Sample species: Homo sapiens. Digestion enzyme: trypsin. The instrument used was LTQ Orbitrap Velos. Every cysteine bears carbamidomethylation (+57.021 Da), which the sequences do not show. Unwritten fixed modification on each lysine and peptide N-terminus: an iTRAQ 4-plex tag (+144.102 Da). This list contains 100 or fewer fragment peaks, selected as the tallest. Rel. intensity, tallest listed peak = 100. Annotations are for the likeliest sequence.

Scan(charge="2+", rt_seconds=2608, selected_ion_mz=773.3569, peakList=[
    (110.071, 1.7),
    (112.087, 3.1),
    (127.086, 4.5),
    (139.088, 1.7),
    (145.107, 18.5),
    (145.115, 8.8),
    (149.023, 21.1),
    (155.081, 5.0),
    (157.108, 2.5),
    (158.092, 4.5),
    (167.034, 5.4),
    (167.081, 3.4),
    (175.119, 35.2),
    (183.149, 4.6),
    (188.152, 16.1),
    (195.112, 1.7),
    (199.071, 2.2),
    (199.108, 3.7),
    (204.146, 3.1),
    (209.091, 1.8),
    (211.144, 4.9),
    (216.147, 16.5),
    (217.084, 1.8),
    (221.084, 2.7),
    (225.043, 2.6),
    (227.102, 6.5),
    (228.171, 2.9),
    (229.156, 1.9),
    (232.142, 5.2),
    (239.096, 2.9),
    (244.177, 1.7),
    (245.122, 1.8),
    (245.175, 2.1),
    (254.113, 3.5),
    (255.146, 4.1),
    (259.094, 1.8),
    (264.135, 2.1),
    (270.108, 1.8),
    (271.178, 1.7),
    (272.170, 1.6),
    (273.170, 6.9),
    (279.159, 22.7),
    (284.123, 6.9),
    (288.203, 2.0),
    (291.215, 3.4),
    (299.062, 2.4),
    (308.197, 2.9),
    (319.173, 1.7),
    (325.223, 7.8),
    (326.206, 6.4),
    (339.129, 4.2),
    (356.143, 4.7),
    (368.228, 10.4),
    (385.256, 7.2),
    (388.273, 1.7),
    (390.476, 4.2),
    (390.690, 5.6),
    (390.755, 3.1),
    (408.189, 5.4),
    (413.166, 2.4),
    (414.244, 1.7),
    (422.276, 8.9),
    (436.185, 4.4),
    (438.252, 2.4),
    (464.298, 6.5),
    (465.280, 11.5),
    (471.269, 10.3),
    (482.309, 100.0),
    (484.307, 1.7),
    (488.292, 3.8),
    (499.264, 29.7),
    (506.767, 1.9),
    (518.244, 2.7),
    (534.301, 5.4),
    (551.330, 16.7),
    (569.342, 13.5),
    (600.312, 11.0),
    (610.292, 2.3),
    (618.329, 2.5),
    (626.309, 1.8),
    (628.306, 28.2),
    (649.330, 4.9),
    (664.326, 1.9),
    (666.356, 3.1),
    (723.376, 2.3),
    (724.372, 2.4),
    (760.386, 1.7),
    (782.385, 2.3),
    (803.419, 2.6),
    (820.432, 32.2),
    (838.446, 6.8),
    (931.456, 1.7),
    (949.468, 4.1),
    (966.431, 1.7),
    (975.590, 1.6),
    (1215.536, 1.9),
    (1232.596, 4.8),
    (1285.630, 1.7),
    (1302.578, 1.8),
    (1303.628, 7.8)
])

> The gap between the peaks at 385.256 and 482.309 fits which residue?
It works out to 97.053, which fits proline (P) (residue mass 97.053).

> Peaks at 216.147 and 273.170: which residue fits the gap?
gap=57.023; residue=glycine (G); residue mass=57.021

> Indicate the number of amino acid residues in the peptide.
Residues: 13.

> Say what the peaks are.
[(175.119, "y1 +R"), (288.203, "y2 +L"), (385.256, "y3 +P"), (482.309, "y4 +P"), (216.147, "b1 +A"), (273.170, "b2 +G"), (499.264, "b4 +PE"), (628.306, "b5 +E"), (782.385, "b7 +PG"), (157.108, "y1-H2O"), (158.092, "y1-NH3"), (271.178, "y2-NH3"), (368.228, "y3-NH3"), (464.298, "y4-H2O"), (465.280, "y4-NH3"), (551.330, "y5-H3PO4"), (666.356, "y6-H3PO4"), (723.376, "y7-H3PO4"), (820.432, "y8-H3PO4"), (949.468, "y9-H3PO4"), (1232.596, "y12-H3PO4"), (610.292, "b5-H2O"), (966.431, "b9-H3PO4"), (188.152, "a1"), (245.175, "a2"), (471.269, "a4"), (600.312, "a5"), (724.372, "precursor-H3PO4^2"), (127.086, "internal-GP-CO"), (155.081, "internal-GP"), (183.149, "internal-PL-CO"), (195.112, "internal-PP"), (199.108, "internal-PE-CO"), (209.091, "internal-PE-H2O"), (211.144, "internal-PL"), (227.102, "internal-PE"), (259.094, "internal-EE"), (270.108, "internal-PGD"), (284.123, "internal-GPE"), (308.197, "internal-PPL"), (356.143, "internal-PEE"), (413.166, "internal-GPEE"), (112.087, "Imm-R-NH3"), (145.107, "whole tag")]

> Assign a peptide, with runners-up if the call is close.
AGPEEPGDS(ph)PPLR
Assignment confidence: confident, 99%

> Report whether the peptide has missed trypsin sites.
No.